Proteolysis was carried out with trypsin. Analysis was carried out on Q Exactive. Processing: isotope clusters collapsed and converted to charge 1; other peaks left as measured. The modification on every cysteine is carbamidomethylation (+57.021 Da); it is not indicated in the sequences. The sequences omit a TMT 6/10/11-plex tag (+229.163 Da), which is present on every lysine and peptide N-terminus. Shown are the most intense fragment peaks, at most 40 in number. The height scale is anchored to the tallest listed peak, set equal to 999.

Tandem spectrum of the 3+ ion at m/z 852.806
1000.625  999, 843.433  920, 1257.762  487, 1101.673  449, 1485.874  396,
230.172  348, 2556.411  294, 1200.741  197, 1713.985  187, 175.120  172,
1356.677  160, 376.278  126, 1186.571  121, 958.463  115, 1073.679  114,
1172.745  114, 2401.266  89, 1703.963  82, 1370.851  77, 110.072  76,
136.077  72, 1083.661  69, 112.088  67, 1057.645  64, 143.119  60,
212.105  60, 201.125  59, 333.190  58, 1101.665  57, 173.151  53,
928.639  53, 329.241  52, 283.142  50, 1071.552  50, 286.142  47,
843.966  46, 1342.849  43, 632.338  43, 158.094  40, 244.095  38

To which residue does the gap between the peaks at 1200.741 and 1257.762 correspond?
They sit 57.021 apart, and that matches glycine (G) (residue mass 57.021).

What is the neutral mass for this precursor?
2555.396 Da, found by subtracting 1.00728 from the m/z and multiplying the difference by 3.

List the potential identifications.
KLGAGDTVGIDIDPNAVEASR
Est. probability: 99%
Alternatives: -

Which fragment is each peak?
112.09 is R-NH3 immonium; 158.09 is y1-NH3; 175.12 is y1; 201.13 is int. TV; 212.11 is int. PN; 230.17 is tag ion; 244.10 is int. AGD; 283.14 is int. PNA; 286.14 is int. GID; 333.19 is y3; 632.34 is y6; 843.43 is y8; 958.46 is y9; 1000.63 is b6; 1071.55 is y10; 1073.68 is a7; 1083.66 is b7-H2O; 1101.67 is b7; 1172.75 is a8; 1186.57 is y11; 1200.74 is b8; 1257.76 is b9; 1342.85 is a10; 1356.68 is y13; 1370.85 is b10; 1485.87 is b11; 1713.99 is b13; 2556.41 is precursor

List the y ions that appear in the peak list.
y1, y3, y6, y8, y9, y10, y11 and y13.

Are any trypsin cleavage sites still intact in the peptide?
The sequence shows 1: after K1.

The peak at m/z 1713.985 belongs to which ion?
For m/z 1713.985, the assignment is b13: the first 13 residues (KLGAGDTVGIDID), charge 1+.

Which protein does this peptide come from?
Ribosomal protein L11 methyltransferase (prmA, Q0K6X3), residues 185 to 205.